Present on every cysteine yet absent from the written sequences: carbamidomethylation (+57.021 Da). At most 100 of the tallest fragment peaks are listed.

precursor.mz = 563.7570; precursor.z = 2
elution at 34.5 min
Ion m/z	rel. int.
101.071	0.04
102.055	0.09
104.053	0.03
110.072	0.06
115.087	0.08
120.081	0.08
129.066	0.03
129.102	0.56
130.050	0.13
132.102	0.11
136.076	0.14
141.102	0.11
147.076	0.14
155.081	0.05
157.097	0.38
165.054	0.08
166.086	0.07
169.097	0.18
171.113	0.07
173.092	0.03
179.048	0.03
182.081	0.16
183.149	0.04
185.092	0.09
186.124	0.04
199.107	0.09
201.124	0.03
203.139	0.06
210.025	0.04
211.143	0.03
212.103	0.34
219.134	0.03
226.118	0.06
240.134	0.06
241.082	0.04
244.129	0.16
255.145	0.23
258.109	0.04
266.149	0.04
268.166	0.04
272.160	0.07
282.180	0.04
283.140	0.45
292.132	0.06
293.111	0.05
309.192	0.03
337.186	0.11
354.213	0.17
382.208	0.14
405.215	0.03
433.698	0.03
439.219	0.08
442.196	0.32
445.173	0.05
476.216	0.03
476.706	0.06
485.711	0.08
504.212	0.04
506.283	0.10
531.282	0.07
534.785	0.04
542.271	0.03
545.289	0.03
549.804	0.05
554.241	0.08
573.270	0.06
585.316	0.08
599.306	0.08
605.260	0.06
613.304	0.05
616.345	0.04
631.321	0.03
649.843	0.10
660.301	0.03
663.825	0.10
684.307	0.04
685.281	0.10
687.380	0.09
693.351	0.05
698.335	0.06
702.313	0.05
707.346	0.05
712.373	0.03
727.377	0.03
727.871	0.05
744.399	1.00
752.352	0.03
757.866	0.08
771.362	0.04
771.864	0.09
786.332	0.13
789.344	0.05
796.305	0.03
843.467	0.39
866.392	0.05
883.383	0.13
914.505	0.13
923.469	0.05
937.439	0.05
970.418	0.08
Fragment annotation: 182.081 is y1 | 439.219 is y3 | 554.241 is y4 | 685.281 is y5 | 786.332 is y6 | 883.383 is y7 | 442.196 is y7^2 | 970.418 is y8 | 485.711 is y8^2 | 157.097 is b2 | 244.129 is b3 | 573.270 is b6 | 293.111 is y2-18 | 476.706 is y8-18^2 | 226.118 is b3-18 | 129.102 is a2 | 445.173 is int(PTMD) | 476.216 is int(TMDK) | 504.212 is int(MDKE) | 702.313 is int(PTMDKE) | 102.055 is imm. E | 104.053 is imm. M | 136.076 is imm. Y
Best candidate: GVSPTMDKEY (almost certain, 99%)
Modifications: none | Elemental formula: C48H75N11O18S | Calculated mass: 1125.5012 Da | Precursor error: -1.6 ppm | Share of listed intensity explained: 30% | Bond coverage: 7 of 9 | Protein match: Rap guanine nucleotide exchange factor 2 (RAPGEF2, Q9Y4G8) | Position in protein: 200-209 | Taxon: Homo sapiens | Residues the ladder does not order: G1-V2, K8-E9

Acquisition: organism=Homo sapiens. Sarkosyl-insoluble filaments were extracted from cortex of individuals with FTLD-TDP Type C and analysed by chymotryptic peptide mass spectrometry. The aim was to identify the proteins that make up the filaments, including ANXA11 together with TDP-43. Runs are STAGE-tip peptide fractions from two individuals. Conditions of this sample: material: prefrontal cortex, sarkosyl-insoluble filament extract; clinical group: FTLD-TDP type C; extract: sarkosyl-insoluble, chymotrypsin digest; fraction: 1. For digestion, chymotrypsin was used. Peptides were fragmented with HCD and the spectra were recorded on Q Exactive Plus.